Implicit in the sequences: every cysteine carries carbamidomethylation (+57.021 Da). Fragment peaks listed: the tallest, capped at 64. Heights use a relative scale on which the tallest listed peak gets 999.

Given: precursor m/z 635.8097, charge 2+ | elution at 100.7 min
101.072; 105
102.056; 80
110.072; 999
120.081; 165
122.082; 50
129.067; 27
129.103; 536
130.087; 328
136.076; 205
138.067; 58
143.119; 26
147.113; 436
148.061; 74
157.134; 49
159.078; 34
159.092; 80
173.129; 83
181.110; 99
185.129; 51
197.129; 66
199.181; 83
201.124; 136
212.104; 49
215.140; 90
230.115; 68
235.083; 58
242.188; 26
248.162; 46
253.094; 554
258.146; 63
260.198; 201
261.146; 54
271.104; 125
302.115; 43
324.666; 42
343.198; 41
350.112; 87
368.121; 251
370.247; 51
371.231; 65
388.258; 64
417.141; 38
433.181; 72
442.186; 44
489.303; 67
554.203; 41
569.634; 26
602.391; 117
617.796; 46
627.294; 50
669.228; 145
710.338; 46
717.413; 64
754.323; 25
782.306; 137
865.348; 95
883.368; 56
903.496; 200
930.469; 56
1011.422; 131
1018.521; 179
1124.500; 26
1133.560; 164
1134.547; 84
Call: HDN(deam)WDLTQLK (prob. 99%)
Modifications: deamidation on N3 | Monoisotopic mass: 1269.5990 Da | Mass error: +4.6 ppm | Backbone bonds with an ion: 9 of 9 | Protein match: Serum paraoxonase/lactonase 3 (PON3, Q15166) | Neutral mass: 1269.605 Da
Assigned peaks: 101.07 imm Q; 110.07 imm H; 129.10 y1-H2O; 130.09 y1-NH3; 147.11 y1; 159.09 imm W; 197.13 int. LT-H2O; 212.10 int. TQ-H2O; 215.14 int. LT; 230.12 int. TQ; 235.08 b2-H2O; 242.19 y2-H2O; 253.09 b2; 260.20 y2; 302.12 int. N(deam)W; 343.20 int. LTQ; 350.11 b3-H2O; 368.12 b3; 370.25 y3-H2O; 371.23 y3-NH3; 388.26 y3; 417.14 int. DN(deam)W; 433.18 b7-H2O++; 442.19 b7++; 489.30 y4; 554.20 b4; 602.39 y5; 627.29 precursor-NH3++; 669.23 b5; 717.41 y6; 754.32 a6; 782.31 b6; 865.35 b7-H2O; 883.37 b7; 903.50 y7; 1011.42 b8; 1018.52 y8; 1124.50 b9; 1133.56 y9

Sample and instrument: Taxon: Homo sapiens. Recorded for this sample: method: Q Exactive, LC-MS/MS. The enzyme used for digestion was trypsin. Tandem mass spectra were obtained by HCD.